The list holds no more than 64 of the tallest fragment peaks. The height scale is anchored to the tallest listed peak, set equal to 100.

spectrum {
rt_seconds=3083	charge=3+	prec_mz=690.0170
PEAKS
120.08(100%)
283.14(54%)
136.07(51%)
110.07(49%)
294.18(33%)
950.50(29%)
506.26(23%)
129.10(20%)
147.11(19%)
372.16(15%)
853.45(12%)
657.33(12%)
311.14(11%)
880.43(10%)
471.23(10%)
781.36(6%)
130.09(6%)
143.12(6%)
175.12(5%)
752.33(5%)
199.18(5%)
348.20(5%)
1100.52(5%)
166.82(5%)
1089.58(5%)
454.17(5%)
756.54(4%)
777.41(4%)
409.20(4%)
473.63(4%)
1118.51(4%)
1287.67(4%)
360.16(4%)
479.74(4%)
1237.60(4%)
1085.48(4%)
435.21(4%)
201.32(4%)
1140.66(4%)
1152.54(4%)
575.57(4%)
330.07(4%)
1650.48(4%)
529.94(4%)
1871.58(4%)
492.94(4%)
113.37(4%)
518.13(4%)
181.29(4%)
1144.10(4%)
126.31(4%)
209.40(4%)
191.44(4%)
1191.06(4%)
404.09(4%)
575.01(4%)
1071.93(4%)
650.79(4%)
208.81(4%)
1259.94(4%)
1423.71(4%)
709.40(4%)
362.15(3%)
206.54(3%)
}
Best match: FYSFHVVHTPPLHPDFK
P(correct): 99%
Also possible: none found
Theoretical neutral mass: 2067.0367 Da
Mass error: -3.6 ppm
Intensity explained: 74%
Bond coverage: 9 of 16
Residues whose order the peaks leave open: F1-Y2, S3-V6, H8-T9, P11-H13
Peak labels: 147.11 y1; 294.18 y2; 409.20 y3; 506.26 y4; 853.45 y7; 950.50 y8; 1287.67 y11; 311.14 b2; 781.36 b6; 880.43 b7; 129.10 y1-H2O; 130.09 y1-NH3; 1100.52 b9-H2O; 283.14 a2; 348.20 int PLH; 372.16 int SFH; 471.23 int SFHV; 657.33 int PPLHPD; 110.07 immonium H; 120.08 immonium F; 136.07 immonium Y

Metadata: Taxon: Homo sapiens. Experimental condition: clinical group: histologically normal; time: adult; material: natural killer cells; extract: SDS-PAGE gel protein fractionation; method: gel fractionation, LTQ Orbitrap Velos; fraction: 28. Digest: trypsin. MS/MS fragmentation: HCD.